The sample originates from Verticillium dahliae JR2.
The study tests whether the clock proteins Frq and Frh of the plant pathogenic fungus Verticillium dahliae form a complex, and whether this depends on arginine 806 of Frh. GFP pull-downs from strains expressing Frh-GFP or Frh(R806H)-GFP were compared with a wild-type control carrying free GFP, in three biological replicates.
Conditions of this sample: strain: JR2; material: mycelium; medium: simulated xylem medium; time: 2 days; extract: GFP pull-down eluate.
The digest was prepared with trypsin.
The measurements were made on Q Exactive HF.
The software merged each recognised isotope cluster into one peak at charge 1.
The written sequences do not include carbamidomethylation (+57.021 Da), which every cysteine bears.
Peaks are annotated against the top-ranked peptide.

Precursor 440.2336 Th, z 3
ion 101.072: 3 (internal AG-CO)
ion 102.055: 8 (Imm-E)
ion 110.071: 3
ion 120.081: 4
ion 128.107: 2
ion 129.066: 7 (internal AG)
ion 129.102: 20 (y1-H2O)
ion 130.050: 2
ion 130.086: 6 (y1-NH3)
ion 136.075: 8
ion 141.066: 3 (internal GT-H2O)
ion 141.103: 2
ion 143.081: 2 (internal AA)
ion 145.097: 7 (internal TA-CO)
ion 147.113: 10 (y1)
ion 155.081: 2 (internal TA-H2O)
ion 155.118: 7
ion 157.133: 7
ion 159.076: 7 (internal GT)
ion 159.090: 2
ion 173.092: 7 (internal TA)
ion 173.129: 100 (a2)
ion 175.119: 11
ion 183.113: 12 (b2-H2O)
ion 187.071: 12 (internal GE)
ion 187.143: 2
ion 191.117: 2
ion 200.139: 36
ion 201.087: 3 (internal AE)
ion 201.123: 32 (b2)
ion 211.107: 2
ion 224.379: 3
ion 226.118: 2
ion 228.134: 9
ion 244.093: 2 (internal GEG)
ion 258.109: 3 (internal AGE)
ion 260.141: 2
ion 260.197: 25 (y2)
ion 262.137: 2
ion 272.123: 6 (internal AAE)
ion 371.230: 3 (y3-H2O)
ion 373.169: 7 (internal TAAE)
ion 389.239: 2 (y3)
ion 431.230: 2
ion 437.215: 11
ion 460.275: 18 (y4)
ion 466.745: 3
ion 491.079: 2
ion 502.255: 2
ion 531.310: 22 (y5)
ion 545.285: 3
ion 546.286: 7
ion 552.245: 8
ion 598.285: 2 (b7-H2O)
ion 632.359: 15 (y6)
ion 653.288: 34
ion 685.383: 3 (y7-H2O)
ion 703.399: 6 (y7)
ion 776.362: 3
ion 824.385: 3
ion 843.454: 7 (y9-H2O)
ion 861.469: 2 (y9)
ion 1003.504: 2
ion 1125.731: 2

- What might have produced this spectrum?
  {"SLAGEGTATAAEIK": 0.99}

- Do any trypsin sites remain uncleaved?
  Missed sites: 0.

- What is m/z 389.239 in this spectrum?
  The m/z 389.239 peak is y3, meaning the last 3 residues (EIK), charge 1+.